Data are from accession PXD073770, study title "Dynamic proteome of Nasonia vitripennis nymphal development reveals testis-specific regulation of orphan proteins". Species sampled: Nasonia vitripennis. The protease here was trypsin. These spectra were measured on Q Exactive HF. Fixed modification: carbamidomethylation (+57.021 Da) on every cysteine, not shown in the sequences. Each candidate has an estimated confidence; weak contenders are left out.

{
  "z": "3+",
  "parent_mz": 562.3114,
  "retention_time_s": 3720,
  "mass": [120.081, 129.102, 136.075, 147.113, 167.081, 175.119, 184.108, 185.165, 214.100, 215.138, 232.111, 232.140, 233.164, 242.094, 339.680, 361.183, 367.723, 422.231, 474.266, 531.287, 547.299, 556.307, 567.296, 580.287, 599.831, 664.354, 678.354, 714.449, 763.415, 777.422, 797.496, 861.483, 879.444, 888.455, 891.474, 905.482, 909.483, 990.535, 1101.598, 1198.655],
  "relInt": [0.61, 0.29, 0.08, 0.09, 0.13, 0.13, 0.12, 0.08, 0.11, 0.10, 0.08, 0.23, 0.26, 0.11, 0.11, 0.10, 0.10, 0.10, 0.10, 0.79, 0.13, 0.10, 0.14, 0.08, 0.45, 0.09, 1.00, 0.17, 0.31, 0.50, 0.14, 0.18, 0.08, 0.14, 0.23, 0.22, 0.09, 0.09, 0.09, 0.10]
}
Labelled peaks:
120.081 imm. F
175.119 y1
232.111 a2
232.140 y2
242.094 b2-H2O
339.680 y6²⁺
361.183 y3
474.266 y4
531.287 y5
556.307 precursor-H2O³⁺
567.296 b5-NH3
599.831 y11²⁺
678.354 y6
763.415 b7-NH3
777.422 y7
888.455 y8-NH3
891.474 b8-NH3
905.482 y8
990.535 b9-NH3
1101.598 y10
1198.655 y11
Putative IDs:
- QMVKPPVQVFGLEGR	very high, 99%
Error: -0.4 ppm
Explained intensity: 70%
Cleavages seen: 10 of 14
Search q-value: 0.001
From protein: Oligomycin sensitivity conferral protein (100117146, A0A7M6UP33)
Location: 21-35
Organism: Nasonia vitripennis
Observed mass: 1683.912 Da